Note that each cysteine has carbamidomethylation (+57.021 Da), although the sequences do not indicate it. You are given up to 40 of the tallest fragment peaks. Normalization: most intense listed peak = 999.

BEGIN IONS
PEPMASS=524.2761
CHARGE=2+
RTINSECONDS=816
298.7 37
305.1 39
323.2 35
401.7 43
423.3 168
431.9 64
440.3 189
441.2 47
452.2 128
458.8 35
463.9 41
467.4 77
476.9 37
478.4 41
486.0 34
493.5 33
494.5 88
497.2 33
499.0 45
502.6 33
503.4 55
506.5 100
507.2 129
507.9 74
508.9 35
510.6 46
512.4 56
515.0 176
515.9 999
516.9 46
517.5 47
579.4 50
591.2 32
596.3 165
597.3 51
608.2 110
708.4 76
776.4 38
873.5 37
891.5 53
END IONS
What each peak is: [(440.3, "y_4"), (596.3, "y_5"), (323.2, "b_3"), (452.2, "b_4"), (608.2, "b_5"), (776.4, "b_7"), (873.5, "b_8"), (579.4, "y_5-17"), (708.4, "y_6-17"), (305.1, "b_3-18"), (591.2, "b_5-17"), (441.2, "y_4 M+1"), (597.3, "y_5 M+1")]
Top hit: NAHERPAPR
Match probability: 99%
Formula: C43H70N18O13
Calculated monoisotopic mass: 1046.5370 Da
Share of listed intensity explained: 28%
Bond coverage: 5 of 8
Observed mass: 1046.538 Da
Residues the ladder does not order: N1-H3, P6-A7

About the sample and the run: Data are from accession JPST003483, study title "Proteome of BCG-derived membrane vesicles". The sample was prepared from Mycobacterium tuberculosis variant bovis BCG. Experimental condition: strain: BCG; material: membrane vesicles; extract: SDS-PAGE in-gel tryptic digest. Proteins were subjected to digestion with trypsin. Spectra from LTQ Orbitrap Velos Pro. The fragment scans are low resolution (about ±0.5 m/z).